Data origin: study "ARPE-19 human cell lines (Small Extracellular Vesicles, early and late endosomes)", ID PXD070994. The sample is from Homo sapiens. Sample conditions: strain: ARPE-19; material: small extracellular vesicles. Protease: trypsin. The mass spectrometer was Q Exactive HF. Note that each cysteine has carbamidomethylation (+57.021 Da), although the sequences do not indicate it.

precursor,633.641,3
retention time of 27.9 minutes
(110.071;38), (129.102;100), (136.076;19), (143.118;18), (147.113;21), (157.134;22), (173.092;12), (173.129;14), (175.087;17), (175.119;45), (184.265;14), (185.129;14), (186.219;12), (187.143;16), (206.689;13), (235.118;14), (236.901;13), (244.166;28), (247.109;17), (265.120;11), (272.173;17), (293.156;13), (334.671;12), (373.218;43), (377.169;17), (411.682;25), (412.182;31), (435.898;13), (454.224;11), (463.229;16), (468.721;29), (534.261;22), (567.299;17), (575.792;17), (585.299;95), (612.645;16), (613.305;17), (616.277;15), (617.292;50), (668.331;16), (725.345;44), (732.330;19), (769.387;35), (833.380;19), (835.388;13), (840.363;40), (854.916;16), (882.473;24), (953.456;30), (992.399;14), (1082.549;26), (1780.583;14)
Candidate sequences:
#1 KM[Oxidation]ENPHSLLTM[Oxidation]PDTPR | near certain, 99%
PTMs: oxidation on M2 and oxidation on M11
Molecular formula: C79H131N23O27S2
Calculated monoisotopic mass: 1897.9026 Da
Share of listed intensity explained: 47%
From protein: SLAM family member 7 (SLAMF7, Q9NQ25)
Organism: Homo sapiens
Order not fixed by the main ion series: K1-P5, P12-D13
Explained peaks:
110.071 → immonium H
175.119 → y1
235.118 → int(PH)
272.173 → y2
293.156 → y5++
373.218 → y3
377.169 → b6++
411.682 → b7-H2O++
412.182 → b7-NH3++
468.721 → b8-NH3++
567.299 → y5-H2O
575.792 → b10-NH3++
585.299 → y5
616.277 → b5
732.330 → y6
769.387 → y7-CH4SO
833.380 → y7
840.363 → b7
882.473 → y8-CH4SO
953.456 → b8